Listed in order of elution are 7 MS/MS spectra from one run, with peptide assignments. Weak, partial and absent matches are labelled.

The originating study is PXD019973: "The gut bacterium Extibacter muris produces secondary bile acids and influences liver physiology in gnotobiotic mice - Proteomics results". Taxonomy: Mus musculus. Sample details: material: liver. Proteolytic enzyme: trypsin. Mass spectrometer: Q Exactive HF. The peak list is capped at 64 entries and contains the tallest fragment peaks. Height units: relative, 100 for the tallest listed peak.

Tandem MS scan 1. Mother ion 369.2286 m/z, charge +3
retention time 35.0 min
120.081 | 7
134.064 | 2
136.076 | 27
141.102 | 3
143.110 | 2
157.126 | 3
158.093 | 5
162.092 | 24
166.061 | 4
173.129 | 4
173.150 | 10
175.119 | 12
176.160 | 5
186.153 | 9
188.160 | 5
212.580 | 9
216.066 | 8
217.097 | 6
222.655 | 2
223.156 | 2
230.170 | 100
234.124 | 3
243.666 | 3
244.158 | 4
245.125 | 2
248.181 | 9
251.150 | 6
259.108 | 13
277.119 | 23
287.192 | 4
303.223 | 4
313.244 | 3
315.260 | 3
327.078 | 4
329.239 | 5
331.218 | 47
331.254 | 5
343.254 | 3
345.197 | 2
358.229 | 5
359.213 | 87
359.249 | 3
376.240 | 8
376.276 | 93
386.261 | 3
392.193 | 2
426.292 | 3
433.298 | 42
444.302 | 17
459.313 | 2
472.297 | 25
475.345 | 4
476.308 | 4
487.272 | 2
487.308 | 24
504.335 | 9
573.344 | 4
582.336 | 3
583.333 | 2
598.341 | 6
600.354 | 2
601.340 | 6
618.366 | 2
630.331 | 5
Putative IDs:
1. (+229.16)-TVGGGQK(+229.16) via the M+1 peak (high)
Modifications: a TMT 6/10/11-plex tag on the N-terminus and a TMT 6/10/11-plex tag on K7
Calculated monoisotopic mass: 1103.6705 Da
Explained intensity: 38%
Backbone bonds with an ion: 4 of 6
Organism: Mus musculus
Neutral mass: 1104.664 Da (M+1 peak)
Explained peaks: 230.17 whole tag, 244.16 y2-NH3^2, 303.22 a1, 331.22 b1, 359.25 y1-NH3, 376.28 y1, 459.31 a3, 487.31 b3, 504.34 y2

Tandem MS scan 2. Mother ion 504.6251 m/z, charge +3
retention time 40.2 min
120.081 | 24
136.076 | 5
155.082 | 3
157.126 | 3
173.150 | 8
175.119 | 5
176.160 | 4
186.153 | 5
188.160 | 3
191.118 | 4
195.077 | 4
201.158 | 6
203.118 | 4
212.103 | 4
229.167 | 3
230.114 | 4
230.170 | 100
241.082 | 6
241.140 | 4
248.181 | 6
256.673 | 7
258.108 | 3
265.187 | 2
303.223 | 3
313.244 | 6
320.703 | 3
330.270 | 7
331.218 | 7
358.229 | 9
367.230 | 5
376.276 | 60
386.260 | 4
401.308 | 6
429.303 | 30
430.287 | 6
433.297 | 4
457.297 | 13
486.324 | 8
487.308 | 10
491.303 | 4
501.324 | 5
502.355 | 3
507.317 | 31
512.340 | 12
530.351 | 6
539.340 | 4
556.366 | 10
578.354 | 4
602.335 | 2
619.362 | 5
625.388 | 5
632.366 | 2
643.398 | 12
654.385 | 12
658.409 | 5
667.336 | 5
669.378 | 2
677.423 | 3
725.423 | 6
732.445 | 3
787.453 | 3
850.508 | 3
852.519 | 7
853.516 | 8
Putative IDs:
1. K(+229.16)ATQEAFMK(+229.16) (high)
Modifications: a TMT 6/10/11-plex tag on K1 and a TMT 6/10/11-plex tag on K9
Calculated monoisotopic mass: 1510.8583 Da
Explained intensity: 56%
Backbone bonds with an ion: 7 of 8
Organism: Mus musculus
Neutral mass: 1510.853 Da
Explained peaks: 120.08 Imm-F, 230.17 whole tag, 256.67 b3-H2O^2, 320.70 b4-H2O^2, 330.27 a1, 376.28 y1, 401.31 a2, 429.30 b2, 502.36 a3, 507.32 y2, 512.34 b3-H2O, 530.35 b3, 654.39 y3, 658.41 b4, 725.42 y4, 787.45 b5

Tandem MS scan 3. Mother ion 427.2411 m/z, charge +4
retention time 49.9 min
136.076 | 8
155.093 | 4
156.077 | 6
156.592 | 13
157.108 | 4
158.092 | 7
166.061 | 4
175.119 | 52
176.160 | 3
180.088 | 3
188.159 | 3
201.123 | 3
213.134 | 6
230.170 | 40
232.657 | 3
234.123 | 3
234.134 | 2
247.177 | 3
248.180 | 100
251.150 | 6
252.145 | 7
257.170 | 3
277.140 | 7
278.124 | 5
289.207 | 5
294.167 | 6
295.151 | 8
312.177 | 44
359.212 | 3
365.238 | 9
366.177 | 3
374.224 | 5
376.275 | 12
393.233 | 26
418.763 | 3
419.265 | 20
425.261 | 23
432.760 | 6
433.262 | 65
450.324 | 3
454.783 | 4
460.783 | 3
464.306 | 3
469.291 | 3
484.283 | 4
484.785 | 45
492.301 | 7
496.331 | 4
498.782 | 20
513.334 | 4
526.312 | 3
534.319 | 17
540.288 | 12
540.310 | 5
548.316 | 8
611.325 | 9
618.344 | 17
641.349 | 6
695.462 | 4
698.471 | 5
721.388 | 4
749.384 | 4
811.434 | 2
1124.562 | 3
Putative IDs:
1. (+229.16)-MM(+15.99)K(+229.16)DLEGLHR via the M+2 peak (low)
2. (+229.16)-M(+15.99)MK(+229.16)DLEGLHR via the M+2 peak (low)
Positional isomers that this scan does not fully resolve.
Organism: Mus musculus
Neutral mass: 1704.935 Da (M+2 peak)
Explained peaks, assuming the first: 156.59 y2^2, 157.11 y1-H2O, 158.09 y1-NH3, 175.12 y1, 213.13 y3^2, 230.17 whole tag, 294.17 y2-H2O, 295.15 y2-NH3, 312.18 y2, 425.26 y3, 611.33 y5

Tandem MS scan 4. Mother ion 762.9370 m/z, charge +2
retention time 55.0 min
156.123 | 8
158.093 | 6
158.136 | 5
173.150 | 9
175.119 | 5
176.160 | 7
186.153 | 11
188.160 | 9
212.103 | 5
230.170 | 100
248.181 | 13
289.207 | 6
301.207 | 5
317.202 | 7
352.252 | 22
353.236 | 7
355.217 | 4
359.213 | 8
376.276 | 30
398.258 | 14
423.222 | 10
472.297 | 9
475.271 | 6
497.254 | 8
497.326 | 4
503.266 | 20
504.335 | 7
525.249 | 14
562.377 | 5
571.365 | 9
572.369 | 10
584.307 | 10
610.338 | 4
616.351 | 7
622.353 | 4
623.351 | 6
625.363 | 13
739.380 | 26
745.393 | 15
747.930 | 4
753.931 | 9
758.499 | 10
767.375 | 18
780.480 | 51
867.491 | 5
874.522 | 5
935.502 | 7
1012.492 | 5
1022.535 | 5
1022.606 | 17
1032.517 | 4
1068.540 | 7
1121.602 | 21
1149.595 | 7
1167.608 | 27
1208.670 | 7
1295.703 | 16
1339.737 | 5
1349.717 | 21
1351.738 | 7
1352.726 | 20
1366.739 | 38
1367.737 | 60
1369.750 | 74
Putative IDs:
1. (+229.16)-SGEIEPVSVK(+229.16) plus a sodium ion in place of a proton (+21.982 Da), site not determined (high)
Neutral mass: 1523.859 Da
Explained peaks: 230.17 whole tag, 289.21 a1, 317.20 b1, 376.28 y1, 475.27 a3, 503.27 b3, 562.38 y3, 616.35 b4, 739.38 a5, 753.93 precursor-H2O^2, 758.50 y5, 767.38 b5, 1022.61 y7, 1032.52 b8-H2O, 1121.60 a9, 1149.60 b9, 1208.67 y9

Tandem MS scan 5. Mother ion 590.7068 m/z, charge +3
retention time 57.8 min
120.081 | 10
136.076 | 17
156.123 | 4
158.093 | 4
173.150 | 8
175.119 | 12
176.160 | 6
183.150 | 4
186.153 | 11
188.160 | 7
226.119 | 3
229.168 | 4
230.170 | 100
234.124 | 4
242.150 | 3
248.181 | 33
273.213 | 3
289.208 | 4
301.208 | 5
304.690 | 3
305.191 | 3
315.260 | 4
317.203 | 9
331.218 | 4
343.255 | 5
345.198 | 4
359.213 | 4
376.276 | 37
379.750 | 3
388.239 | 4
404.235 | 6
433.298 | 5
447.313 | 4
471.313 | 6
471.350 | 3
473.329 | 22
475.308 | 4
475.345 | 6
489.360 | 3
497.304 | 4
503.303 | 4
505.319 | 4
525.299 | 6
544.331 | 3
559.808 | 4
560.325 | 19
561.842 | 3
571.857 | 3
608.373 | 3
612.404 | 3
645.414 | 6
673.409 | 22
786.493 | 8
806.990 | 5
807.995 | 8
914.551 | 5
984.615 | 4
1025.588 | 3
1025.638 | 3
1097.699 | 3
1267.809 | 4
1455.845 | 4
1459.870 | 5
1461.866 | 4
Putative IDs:
1. (+229.16)-SSVGLIQLNRPK(+229.16) (very high)
Modifications: a TMT 6/10/11-plex tag on the N-terminus and a TMT 6/10/11-plex tag on K12
Calculated monoisotopic mass: 1769.0929 Da
Explained intensity: 50%
Backbone bonds with an ion: 9 of 11
Neutral mass: 1769.099 Da
Peptide ends: one end was not made by the enzyme
Explained peaks: 230.17 whole tag, 289.21 a1, 317.20 b1, 376.28 y1, 404.24 b2, 473.33 y2, 475.31 a3, 503.30 b3, 560.33 b4, 612.40 y3-NH3, 645.41 a5, 673.41 b5, 786.49 b6, 914.55 b7, 984.62 y6, 1097.70 y7, 1267.81 y9

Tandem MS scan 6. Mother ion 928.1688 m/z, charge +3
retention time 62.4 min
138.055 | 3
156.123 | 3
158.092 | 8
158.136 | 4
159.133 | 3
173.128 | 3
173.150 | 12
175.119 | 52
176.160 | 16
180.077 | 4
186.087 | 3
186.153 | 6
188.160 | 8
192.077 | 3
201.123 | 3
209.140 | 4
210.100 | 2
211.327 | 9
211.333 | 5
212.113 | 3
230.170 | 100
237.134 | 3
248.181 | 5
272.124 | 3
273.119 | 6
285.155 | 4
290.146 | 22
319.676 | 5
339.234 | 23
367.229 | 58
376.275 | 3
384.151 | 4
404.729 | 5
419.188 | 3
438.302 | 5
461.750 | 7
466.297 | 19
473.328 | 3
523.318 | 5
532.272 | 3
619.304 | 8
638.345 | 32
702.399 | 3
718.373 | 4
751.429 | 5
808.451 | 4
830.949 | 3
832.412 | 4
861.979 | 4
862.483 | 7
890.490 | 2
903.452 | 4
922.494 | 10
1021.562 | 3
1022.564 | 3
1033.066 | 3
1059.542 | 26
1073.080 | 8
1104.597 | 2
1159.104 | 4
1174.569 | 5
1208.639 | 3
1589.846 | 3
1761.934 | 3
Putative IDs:
1. (+229.16)-HVGDLGNVTAGK(+229.16)DGVANVSIEDR via the M+1 peak (high)
Modifications: a TMT 6/10/11-plex tag on the N-terminus and a TMT 6/10/11-plex tag on K12
Calculated monoisotopic mass: 2780.4823 Da
Explained intensity: 78%
Backbone bonds with an ion: 19 of 22
Organism: Mus musculus
Neutral mass: 2781.485 Da (M+1 peak)
Explained peaks: 158.09 y1-NH3, 173.13 int(VT-CO), 175.12 y1, 186.09 int(AN), 201.12 int(VT), 210.10 y3^2, 230.17 whole tag, 272.12 int(VGD), 273.12 y2-NH3, 285.16 int(LGN), 290.15 y2, 319.68 b4^2, 339.23 a1, 367.23 b1, 404.73 b6^2, 419.19 y3, 438.30 a2, 461.75 b7^2, 466.30 b2, 523.32 b3, 532.27 y4, 619.30 y5, 638.35 b4, 718.37 y6, 751.43 b5, 808.45 b6, 832.41 y7, 861.98 b13^2, 862.48 b13^2 13C, 890.49 b14^2, 903.45 y8, 922.49 b7, 1021.56 b8, 1022.56 b8 13C, 1059.54 y10, 1104.60 b9-H2O, 1174.57 y11

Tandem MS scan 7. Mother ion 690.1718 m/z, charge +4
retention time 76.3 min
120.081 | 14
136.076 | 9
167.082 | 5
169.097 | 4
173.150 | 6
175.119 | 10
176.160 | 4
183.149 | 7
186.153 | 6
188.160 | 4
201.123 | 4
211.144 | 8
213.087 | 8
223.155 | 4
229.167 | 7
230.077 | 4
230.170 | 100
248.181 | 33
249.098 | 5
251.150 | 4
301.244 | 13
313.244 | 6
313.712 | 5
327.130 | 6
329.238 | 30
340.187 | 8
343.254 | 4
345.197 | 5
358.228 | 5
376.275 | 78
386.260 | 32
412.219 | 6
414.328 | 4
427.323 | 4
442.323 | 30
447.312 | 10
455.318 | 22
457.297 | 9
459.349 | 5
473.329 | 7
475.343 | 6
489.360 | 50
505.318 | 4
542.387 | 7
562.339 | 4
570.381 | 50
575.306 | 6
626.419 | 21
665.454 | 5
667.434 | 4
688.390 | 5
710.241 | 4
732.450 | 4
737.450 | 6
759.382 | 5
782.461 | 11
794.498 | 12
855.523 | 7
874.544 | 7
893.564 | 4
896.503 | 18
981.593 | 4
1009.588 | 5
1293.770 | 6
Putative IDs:
1. (+229.16)-VIQPN(+0.98)GGIPK(+229.16)PLEVTQHLK(+229.16) via the M+1 peak (high)
Modifications: a TMT 6/10/11-plex tag on the N-terminus, deamidation on N5, a TMT 6/10/11-plex tag on K10 and a TMT 6/10/11-plex tag on K19
Calculated monoisotopic mass: 2755.6569 Da
Explained intensity: 71%
Backbone bonds with an ion: 12 of 18
Neutral mass: 2756.658 Da (M+1 peak)
Explained peaks: 183.15 int(IP-CO), 201.12 int(VT), 211.14 int(IP), 213.09 int(PN(+0.98)), 223.16 int(HL-CO), 230.08 int(N(+0.98)GG), 230.17 whole tag, 251.15 int(HL), 301.24 a1, 313.71 y3^2, 327.13 int(PN(+0.98)GG), 329.24 b1, 340.19 int(PLE), 376.28 y1, 414.33 a2, 427.32 int(PK(+229.16)-CO), 442.32 b2, 455.32 int(PK(+229.16)), 489.36 y2, 542.39 a3, 570.38 b3, 626.42 y3, 665.45 int(IPK(+229.16)P), 667.43 b4, 732.45 b10^2, 737.45 y4-NH3, 782.46 b5, 794.50 int(PK(+229.16)PLE), 855.52 y5, 874.54 y11^2, 893.56 int(PK(+229.16)PLEV), 896.50 b7, 981.59 a8, 1009.59 b8, 1293.77 y9